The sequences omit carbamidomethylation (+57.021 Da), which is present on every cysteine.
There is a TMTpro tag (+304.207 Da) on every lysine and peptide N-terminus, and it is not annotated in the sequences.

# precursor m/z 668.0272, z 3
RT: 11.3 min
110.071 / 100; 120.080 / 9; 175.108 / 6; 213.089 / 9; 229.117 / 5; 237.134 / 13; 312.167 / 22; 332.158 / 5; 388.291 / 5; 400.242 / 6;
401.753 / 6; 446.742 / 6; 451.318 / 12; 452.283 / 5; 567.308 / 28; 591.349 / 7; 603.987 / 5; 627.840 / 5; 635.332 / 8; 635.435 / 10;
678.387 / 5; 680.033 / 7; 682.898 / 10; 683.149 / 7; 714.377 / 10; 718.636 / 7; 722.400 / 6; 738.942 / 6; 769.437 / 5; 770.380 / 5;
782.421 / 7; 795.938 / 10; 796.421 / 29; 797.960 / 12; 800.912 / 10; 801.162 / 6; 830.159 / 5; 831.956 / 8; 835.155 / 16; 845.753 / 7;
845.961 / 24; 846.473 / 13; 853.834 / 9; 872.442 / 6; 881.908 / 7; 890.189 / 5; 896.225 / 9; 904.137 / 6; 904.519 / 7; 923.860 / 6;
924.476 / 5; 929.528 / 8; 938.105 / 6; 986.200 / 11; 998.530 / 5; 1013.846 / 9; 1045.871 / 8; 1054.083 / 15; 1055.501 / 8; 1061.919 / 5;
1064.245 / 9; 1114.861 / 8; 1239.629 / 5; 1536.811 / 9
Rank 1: FDFPDELRPAVVHGV (prob. 0.99)
Mods: only the fixed ones
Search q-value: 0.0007
Protein match: Myelin-associated glycoprotein (MAG, P20916)
Residues: 44-58
Protein's organism: Homo sapiens
Observed mass: 2001.060 Da
Ion assignments:
110.071 / 100 [immonium H]; 120.080 / 9 [immonium F]; 175.108 / 6 [y2]; 213.089 / 9 [unassigned]; 229.117 / 5 [unassigned]; 237.134 / 13 [unassigned]; 312.167 / 22 [y3]; 332.158 / 5 [unassigned]; 388.291 / 5 [unassigned]; 400.242 / 6 [unassigned];
401.753 / 6 [unassigned]; 446.742 / 6 [unassigned]; 451.318 / 12 [unassigned]; 452.283 / 5 [b1]; 567.308 / 28 [b2]; 591.349 / 7 [unassigned]; 603.987 / 5 [unassigned]; 627.840 / 5 [unassigned]; 635.332 / 8 [unassigned]; 635.435 / 10 [unassigned];
678.387 / 5 [y7]; 680.033 / 7 [unassigned]; 682.898 / 10 [unassigned]; 683.149 / 7 [unassigned]; 714.377 / 10 [b3]; 718.636 / 7 [unassigned]; 722.400 / 6 [unassigned]; 738.942 / 6 [unassigned]; 769.437 / 5 [unassigned]; 770.380 / 5 [unassigned];
782.421 / 7 [unassigned]; 795.938 / 10 [unassigned]; 796.421 / 29 [b11(2+)]; 797.960 / 12 [unassigned]; 800.912 / 10 [unassigned]; 801.162 / 6 [unassigned]; 830.159 / 5 [unassigned]; 831.956 / 8 [unassigned]; 835.155 / 16 [unassigned]; 845.753 / 7 [unassigned];
845.961 / 24 [b12(2+)]; 846.473 / 13 [unassigned]; 853.834 / 9 [unassigned]; 872.442 / 6 [unassigned]; 881.908 / 7 [unassigned]; 890.189 / 5 [unassigned]; 896.225 / 9 [unassigned]; 904.137 / 6 [unassigned]; 904.519 / 7 [unassigned]; 923.860 / 6 [unassigned];
924.476 / 5 [unassigned]; 929.528 / 8 [unassigned]; 938.105 / 6 [unassigned]; 986.200 / 11 [unassigned]; 998.530 / 5 [unassigned]; 1013.846 / 9 [unassigned]; 1045.871 / 8 [unassigned]; 1054.083 / 15 [unassigned]; 1055.501 / 8 [b6]; 1061.919 / 5 [unassigned];
1064.245 / 9 [unassigned]; 1114.861 / 8 [unassigned]; 1239.629 / 5 [unassigned]; 1536.811 / 9 [unassigned]

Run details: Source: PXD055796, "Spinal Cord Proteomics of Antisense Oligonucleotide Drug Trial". Organism of origin: Homo sapiens. Sample conditions: run type: fraction series; material: spinal cord tissue; extract: high-pH reversed-phase peptide fraction; fraction: 86. Digestion of the proteins employed trypsin. Recorded with HCD fragmentation (instrument: Orbitrap Astral).